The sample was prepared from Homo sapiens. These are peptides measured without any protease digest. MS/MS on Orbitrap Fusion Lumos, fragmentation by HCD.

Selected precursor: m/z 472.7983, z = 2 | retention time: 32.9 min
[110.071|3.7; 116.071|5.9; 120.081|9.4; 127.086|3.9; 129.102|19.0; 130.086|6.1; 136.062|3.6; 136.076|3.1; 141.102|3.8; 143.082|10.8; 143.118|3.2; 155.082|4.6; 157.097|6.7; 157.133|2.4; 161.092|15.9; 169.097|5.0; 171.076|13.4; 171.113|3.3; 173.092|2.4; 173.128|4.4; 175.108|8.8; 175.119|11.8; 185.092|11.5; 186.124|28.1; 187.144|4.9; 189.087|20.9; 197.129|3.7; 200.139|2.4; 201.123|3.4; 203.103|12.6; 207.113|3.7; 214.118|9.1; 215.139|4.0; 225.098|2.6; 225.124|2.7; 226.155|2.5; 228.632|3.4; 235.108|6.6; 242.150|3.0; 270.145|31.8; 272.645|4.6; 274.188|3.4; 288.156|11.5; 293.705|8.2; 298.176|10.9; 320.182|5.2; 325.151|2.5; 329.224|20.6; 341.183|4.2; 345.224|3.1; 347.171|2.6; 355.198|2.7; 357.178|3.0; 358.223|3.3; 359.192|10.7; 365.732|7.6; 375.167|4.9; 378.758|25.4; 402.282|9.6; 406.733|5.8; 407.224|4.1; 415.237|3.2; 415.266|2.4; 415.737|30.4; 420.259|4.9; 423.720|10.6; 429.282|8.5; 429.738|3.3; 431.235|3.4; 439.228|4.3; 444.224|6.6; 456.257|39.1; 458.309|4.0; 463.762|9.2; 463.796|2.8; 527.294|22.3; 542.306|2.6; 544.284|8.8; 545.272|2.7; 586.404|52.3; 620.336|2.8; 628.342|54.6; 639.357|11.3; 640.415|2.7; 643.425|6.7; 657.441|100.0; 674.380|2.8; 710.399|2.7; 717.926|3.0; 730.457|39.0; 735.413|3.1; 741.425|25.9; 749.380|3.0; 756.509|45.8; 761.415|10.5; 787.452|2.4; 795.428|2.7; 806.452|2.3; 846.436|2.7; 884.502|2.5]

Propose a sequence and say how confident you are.
STVALAKVR - 99%

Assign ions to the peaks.
y1	175.119
y2	274.188
y3	402.282
y5	586.404
y5^2+	293.705
y6	657.441
y6^2+	329.224
y7	756.509
y7^2+	378.758
y8^2+	429.282
b2	189.087
b3	288.156
b4	359.192
y6-NH3	640.415
b2-H2O	171.076
b3-H2O	270.145
b4-H2O	341.183
a2	161.092
prec-H2O^2+	463.796
Probably co-isolated: TTITAPPSR/2 at m/z 472.26, with b2 203.103, y4 456.257, y5 527.294, y6 628.342, y7 741.425